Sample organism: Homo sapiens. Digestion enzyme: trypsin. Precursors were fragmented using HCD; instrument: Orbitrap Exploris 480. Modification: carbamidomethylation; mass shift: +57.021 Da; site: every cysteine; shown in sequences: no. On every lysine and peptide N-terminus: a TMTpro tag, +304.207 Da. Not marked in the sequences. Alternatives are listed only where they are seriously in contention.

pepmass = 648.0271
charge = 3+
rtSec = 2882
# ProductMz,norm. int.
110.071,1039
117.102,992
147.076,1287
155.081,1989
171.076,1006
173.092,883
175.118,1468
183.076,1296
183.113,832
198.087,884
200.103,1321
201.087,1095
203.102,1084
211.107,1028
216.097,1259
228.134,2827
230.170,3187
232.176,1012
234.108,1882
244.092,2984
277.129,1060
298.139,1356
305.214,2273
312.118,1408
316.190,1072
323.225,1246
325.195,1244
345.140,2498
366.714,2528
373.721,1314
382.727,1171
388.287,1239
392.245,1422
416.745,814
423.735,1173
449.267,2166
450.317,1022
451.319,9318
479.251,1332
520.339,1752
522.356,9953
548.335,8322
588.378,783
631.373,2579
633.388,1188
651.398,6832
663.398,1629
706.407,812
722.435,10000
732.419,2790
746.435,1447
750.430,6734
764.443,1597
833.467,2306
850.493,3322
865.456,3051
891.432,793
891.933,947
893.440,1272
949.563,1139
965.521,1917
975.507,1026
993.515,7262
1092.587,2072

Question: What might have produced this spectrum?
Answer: SGVTTDQVQAEAK
Match probability: 99%

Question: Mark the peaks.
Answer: int. AE-CO (173.09) | int. AE-H2O (183.08) | int. QA (200.10) | int. AE (201.09) | int. TT (203.10) | int. DQ-CO (216.10) | int. QV (228.13) | int. DQ (244.09) | tag ion (305.21) | int. TDQ (345.14) | b1 (392.25) | y5-H2O++ (416.75) | b2 (449.27) | y1 (451.32) | a3 (520.34) | y2 (522.36) | b3 (548.34) | b4-H2O (631.37) | y3-H2O (633.39) | y3 (651.40) | y4 (722.44) | b5-H2O (732.42) | b5 (750.43) | y5-NH3 (833.47) | y5 (850.49) | b6 (865.46) | y6 (949.56) | a7 (965.52) | b7-H2O (975.51) | b7 (993.52) | b8 (1092.59)

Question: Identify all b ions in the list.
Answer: b1, b2, b3, b5, b6, b7 and b8.

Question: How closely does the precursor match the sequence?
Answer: The error is -3.6 ppm, given a calculated m/z of 648.0294.